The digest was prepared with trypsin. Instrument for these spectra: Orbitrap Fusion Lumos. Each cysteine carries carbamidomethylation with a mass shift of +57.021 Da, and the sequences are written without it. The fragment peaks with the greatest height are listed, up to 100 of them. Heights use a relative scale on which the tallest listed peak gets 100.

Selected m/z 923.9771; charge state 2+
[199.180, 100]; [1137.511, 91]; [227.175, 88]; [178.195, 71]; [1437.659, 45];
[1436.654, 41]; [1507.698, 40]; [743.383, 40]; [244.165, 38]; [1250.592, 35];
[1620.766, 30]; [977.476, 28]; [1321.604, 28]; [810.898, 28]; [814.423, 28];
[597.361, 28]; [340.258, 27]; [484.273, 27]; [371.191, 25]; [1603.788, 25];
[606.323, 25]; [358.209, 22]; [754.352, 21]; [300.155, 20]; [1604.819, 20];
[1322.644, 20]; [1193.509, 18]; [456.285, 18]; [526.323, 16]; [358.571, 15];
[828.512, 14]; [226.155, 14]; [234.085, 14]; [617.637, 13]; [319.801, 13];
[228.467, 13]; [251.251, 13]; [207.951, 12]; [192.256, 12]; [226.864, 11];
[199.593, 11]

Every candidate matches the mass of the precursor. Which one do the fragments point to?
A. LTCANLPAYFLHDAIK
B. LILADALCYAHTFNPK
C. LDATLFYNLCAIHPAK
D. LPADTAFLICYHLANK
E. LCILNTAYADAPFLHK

Answer: B
How many b and y ions match? 0 for A, 18 for B, 1 for C, 0 for D and 0 for E.

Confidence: very high
Fragment matches: a(2) 199.180 | y(2)-H2O 226.155 | b(2) 227.175 | y(2) 244.165 | internal LAD 300.155 | b(3) 340.258 | y(3) 358.209 | internal LADA 371.191 | b(5) 526.323 | b(6) 597.361 | y(5) 606.323 | y(6) 743.383 | y(13)++ 754.352 | y(14)++ 810.898 | y(7) 814.423 | y(8) 977.476 | y(9) 1137.511 | y(10) 1250.592 | y(12) 1436.654 | y(12) M+1 1437.659 | y(13) 1507.698 | b(14) 1603.788 | y(14) 1620.766